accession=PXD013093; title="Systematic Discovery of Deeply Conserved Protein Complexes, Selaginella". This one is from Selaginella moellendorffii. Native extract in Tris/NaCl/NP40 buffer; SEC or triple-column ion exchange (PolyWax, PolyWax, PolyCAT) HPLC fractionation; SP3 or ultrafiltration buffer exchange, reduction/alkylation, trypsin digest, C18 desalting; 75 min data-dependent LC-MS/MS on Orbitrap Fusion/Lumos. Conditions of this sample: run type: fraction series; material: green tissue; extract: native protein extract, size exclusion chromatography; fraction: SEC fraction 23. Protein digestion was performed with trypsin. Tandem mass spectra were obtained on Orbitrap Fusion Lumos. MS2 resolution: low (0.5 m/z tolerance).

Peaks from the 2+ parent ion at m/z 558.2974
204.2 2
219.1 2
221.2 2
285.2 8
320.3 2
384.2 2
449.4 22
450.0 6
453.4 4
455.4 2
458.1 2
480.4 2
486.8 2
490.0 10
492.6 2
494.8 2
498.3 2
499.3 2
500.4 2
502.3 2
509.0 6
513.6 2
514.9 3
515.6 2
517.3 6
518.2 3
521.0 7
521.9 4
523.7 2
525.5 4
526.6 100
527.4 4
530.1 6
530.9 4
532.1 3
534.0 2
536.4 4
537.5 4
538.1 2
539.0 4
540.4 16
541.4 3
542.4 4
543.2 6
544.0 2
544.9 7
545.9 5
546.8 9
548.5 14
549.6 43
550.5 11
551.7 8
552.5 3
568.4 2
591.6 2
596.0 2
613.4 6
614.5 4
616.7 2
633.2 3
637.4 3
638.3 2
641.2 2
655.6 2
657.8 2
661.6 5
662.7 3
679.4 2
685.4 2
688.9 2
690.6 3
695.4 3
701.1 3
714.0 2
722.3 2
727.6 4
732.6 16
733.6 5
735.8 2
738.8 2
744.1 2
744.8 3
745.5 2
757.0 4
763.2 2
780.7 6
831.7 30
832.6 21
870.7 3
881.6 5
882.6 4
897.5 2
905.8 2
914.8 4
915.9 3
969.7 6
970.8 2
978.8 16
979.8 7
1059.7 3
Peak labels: b2 = 285.2 | y9(2+) = 490.0 | a5 = 540.4 | y5 = 548.5 | parent-H2O(2+) = 549.6 | b5 = 568.4 | b6-H2O = 637.4 | y6 = 661.6 | y7 = 732.6 | y7 13C = 733.6 | y8 = 831.7 | b8 = 870.7 | b9 = 969.7 | b9 13C = 970.8 | y9 = 978.8 | y9 13C = 979.8
Proposed sequence: HM(ox)VAISTNVK (0.99)
PTMs: oxidation on M2
Theoretical neutral mass: 1114.5805 Da
Matched intensity: 32%
Taxon: Selaginella moellendorffii
Measured neutral mass: 1114.580 Da
Stretches of unproven order: S6-N8